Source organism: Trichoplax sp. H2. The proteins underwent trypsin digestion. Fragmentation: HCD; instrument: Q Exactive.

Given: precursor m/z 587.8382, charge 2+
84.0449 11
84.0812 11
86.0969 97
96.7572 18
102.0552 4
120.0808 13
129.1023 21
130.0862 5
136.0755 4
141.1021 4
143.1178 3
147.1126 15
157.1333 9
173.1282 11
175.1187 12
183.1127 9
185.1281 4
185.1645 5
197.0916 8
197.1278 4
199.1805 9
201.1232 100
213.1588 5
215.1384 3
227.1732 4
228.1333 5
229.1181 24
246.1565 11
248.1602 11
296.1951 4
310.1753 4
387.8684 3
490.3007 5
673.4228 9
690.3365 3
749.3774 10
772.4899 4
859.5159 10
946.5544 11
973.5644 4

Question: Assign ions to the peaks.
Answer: 147.1126 y1; 248.1602 y2; 673.4228 y6; 772.4899 y7; 859.5159 y8; 946.5544 y9; 229.1181 b2; 129.1023 y1-H2O; 130.0862 y1-NH3; 201.1232 a2; 157.1333 int AL-CO; 185.1281 int AL; 197.1278 int IT-H2O; 199.1805 int LI-CO; 215.1384 int IT; 227.1732 int LI; 228.1333 int VQ; 84.0449 imm Q-NH3; 84.0812 imm K-NH3; 86.0969 imm L/I

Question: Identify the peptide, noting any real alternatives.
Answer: DLSSVQALITK (99%)

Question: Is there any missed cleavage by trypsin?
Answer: None present.

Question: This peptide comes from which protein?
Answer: SH3 domain-containing protein (TRIADDRAFT_59818, B3S6I6, Trichoplax adhaerens), residues 1953 to 1963.

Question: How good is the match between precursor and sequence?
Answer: Compared with the calculated m/z (587.8375), the error amounts to +1.1 ppm.